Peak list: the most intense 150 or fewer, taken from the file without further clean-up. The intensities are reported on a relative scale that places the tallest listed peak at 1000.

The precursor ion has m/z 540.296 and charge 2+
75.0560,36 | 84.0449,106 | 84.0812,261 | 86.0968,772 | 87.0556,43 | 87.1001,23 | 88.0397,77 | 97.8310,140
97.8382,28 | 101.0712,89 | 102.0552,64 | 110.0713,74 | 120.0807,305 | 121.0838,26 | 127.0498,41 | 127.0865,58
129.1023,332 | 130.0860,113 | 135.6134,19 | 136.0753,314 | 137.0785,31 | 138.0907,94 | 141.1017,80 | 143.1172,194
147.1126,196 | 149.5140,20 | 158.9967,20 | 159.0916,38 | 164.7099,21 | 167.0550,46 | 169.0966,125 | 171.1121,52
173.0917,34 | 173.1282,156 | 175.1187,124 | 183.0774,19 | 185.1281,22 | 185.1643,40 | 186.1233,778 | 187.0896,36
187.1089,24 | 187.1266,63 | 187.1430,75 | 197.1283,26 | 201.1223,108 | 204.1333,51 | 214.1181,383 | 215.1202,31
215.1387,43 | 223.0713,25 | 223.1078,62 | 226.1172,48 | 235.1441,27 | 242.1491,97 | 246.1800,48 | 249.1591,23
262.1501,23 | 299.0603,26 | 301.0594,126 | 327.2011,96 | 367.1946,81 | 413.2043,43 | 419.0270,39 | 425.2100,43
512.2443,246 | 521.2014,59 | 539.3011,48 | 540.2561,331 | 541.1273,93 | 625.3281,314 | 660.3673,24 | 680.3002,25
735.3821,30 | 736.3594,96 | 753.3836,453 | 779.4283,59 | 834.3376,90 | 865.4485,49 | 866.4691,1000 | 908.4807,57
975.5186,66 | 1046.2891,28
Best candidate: NVLQLSYSR
P(correct): 99%
Modified residues: none
Cleavages seen: 7 of 8
Precursor neutral mass: 1078.577 Da
Order not fixed by the main ion series: N1-V2
Fragment assignments:
84.04,immonium Q-NH3
86.10,immonium L/I
87.06,a1
87.10,immonium L/I isotope
101.07,immonium Q
136.08,immonium Y
137.08,immonium Y isotope
173.13,LS-CO internal
175.12,y1
186.12,a2
187.13,a2 isotope
201.12,LS internal
214.12,b2
215.12,b2 isotope
242.15,LQ internal
262.15,y2
327.20,b3
425.21,y3
512.24,y4
625.33,y5
735.38,y6-H2O
736.36,y6-NH3
753.38,y6
866.47,y7

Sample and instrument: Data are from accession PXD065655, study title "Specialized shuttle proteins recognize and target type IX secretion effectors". The sample analysed here came from Flavobacterium johnsoniae. Recorded for this sample: strain: CJ1827 (streptomycin-resistant derivative of ATCC 17061); material: cell lysate; medium: Casitone Yeast Extract (CYE); extract: anti-GFP co-immunoprecipitation after DSSO cross-linking. The proteins underwent trypsin digestion. The experiment used Q Exactive Plus as its mass spectrometer. The software merged each recognised isotope cluster into one peak at charge 1.